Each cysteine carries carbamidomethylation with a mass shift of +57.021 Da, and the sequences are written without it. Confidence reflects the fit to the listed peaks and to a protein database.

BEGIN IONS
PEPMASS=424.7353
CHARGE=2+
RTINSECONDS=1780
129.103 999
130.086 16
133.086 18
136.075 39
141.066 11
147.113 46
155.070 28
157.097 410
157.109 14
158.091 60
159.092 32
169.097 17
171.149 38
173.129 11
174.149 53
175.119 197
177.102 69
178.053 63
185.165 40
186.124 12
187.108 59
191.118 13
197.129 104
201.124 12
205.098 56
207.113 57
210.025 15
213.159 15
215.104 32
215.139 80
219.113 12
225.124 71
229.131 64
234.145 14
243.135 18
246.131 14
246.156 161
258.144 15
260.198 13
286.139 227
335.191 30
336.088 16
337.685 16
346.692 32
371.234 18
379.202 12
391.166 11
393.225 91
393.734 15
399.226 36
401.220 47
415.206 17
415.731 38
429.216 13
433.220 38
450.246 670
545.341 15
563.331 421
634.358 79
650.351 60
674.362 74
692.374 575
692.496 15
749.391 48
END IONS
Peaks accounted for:
- y1 +R, 175.12
- y2 +A, 246.16
- y3 +F, 393.23
- y4 +G, 450.25
- y5 +L, 563.33
- y6 +E, 692.37
- y6++, 346.69
- b2 +GV, 157.10
- b3 +E, 286.14
- b4 +L, 399.23
- y1-H2O, 157.11
- y1-NH3, 158.09
- y2-NH3, 229.13
- y4-NH3, 433.22
- y6-H2O++, 337.69
- a2, 129.10
- a3, 258.14
- precursor-H2O++, 415.73
- GF-CO internal, 177.10
- FA-CO internal, 191.12
- GF internal, 205.10
- EL-CO internal, 215.14
- FA internal, 219.11
- EL-H2O internal, 225.12
- EL internal, 243.14
First choice: GVELGFAR
Probability correct: 0.99
Close rivals: -
Chemical formula: C38H61N11O11 | Explained intensity: 78% | Cleavages seen: 6 of 7 | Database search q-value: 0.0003 | From protein: Large ribosomal subunit protein eL29 (rpl29, Q54TW3) | Location: 34-41 | Precursor neutral mass: 847.456 Da | Order taken from the database: G1-V2

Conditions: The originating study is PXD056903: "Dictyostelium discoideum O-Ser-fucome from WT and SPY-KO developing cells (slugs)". Organism(s): Dictyostelium discoideum. Sample details: strain: AX3; genotype: wild type; treatment: immunoprecipitation with anti-O-Ser-fucose antibody; extract: anti-FOS immunoprecipitate. The digestion used trypsin. For these measurements the instrument was Q Exactive Plus and fragmentation was done by HCD.